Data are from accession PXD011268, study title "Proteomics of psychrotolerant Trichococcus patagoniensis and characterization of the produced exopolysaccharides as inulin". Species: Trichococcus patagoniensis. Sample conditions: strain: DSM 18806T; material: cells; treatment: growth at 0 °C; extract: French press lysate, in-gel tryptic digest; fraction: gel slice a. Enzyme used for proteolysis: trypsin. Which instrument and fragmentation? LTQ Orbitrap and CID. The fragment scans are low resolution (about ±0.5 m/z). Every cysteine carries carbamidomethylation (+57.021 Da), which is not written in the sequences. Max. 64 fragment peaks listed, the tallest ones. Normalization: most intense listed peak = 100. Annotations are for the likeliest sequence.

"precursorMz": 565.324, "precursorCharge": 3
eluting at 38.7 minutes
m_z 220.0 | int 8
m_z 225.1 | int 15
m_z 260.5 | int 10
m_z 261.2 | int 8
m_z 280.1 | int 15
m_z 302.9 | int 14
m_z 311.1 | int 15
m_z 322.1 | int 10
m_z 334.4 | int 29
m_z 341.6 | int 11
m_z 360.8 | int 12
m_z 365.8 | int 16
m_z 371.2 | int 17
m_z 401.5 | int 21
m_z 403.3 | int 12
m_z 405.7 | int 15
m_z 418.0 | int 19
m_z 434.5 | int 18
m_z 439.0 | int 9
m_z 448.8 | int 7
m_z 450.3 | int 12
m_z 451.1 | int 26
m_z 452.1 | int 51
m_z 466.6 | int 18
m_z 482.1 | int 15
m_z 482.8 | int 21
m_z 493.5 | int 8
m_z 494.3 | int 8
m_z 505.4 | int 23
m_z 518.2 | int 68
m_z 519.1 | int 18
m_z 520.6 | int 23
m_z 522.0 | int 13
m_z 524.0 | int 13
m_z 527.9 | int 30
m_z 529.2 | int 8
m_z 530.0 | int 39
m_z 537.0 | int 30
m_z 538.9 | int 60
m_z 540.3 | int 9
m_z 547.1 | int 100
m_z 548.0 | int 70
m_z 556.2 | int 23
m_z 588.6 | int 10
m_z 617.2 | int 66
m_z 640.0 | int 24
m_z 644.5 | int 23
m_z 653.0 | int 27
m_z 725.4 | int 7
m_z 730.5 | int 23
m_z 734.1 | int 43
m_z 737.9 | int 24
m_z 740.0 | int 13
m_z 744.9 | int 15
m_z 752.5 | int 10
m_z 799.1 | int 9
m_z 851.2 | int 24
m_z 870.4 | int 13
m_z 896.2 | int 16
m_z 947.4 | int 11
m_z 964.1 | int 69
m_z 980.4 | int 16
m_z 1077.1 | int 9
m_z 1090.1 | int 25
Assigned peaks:
| m/z | ion |
|---|---|
| 518.2 | y4 |
| 617.2 | y5 |
| 527.9 | y9++ |
| 734.1 | y13++ |
| 851.2 | b8 |
| 482.8 | b9++ |
| 538.9 | b10++ |
| 653.0 | b12++ |
| 725.4 | y13-H2O++ |
| 519.1 | y4 isotope |
Proposed sequence: LLDLNAPNIIVQNEK
Confidence: secure
PTMs: none
Chemical formula: C75H128N20O24
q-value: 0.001
Precursor neutral mass: 1692.950 Da